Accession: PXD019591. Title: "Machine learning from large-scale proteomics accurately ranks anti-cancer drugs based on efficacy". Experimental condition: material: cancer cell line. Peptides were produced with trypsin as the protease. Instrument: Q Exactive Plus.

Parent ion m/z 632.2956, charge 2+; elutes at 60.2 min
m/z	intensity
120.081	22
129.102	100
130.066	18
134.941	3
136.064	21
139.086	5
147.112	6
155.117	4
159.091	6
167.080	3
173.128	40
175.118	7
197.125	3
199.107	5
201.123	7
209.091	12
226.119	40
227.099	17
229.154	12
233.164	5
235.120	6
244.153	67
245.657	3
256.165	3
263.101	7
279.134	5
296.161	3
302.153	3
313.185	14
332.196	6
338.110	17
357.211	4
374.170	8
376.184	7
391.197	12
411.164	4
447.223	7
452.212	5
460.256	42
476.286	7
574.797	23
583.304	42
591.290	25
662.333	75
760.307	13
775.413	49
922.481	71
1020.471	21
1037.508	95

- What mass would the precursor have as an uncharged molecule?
  Neutral mass = 2 × (m/z − 1.00728) = 1262.577 Da.

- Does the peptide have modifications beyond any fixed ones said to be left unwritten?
  Yes, the peptide carries phosphorylation on S8.

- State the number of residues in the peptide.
  Its length is 10 residues.

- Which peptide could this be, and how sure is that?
  KDFLAMFS[+79.9663]PK
Certainty: high, 99%
Other possibilities: none in contention

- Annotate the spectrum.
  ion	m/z
y(1)-H2O	129.102
y(9)-H3PO4	1037.508
y(6)-H3PO4	662.333
y(8)-H3PO4	922.481
y(7)-H3PO4	775.413
parent-H3PO4^2	583.304
y(4)-H3PO4	460.256
b(2)-H2O	226.119
y(5)-H3PO4	591.290
imm F	120.081
y(8)	1020.471
b(2)-NH3	227.099
y(3)-H3PO4	313.185
y(6)	760.307
b(3)	391.197
b(3)-NH3	374.170
int. DF	263.101
int. DFL	376.184
int. DFLA	447.223
y(1)	147.112
int. FLA	332.196
y(3)	411.164

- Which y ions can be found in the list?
  y1, y3, y6 and y8.

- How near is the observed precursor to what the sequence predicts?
  Theoretical m/z 632.2958; mass error -0.3 ppm.

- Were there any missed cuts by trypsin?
  n = 1; after K1.

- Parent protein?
  Leupaxin (LPXN, O60711), residues 260 to 269.